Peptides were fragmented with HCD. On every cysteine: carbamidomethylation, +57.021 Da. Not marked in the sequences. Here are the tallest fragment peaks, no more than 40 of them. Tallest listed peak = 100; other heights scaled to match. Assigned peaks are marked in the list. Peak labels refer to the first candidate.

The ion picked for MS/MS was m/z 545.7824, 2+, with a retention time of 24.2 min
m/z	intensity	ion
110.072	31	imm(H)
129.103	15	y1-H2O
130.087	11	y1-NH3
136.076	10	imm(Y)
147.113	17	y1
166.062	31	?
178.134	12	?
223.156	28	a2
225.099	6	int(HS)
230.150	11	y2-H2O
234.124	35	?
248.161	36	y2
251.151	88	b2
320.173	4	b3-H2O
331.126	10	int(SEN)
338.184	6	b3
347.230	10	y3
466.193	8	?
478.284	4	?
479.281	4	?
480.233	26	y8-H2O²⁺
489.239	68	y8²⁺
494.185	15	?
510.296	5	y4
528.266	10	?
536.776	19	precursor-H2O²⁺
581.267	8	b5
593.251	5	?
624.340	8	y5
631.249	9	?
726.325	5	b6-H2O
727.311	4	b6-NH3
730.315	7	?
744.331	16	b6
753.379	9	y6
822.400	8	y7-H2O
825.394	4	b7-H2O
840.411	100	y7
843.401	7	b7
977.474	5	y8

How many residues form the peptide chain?
A total of 9 residues.

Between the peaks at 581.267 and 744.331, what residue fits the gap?
Peak-to-peak difference 163.064; matches tyrosine (Y), residue mass 163.063.

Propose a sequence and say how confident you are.
LHSENYVTK (0.99)

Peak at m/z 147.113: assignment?
The annotation at m/z 147.113 is y1, which stands for the last residue (K), charge 1+.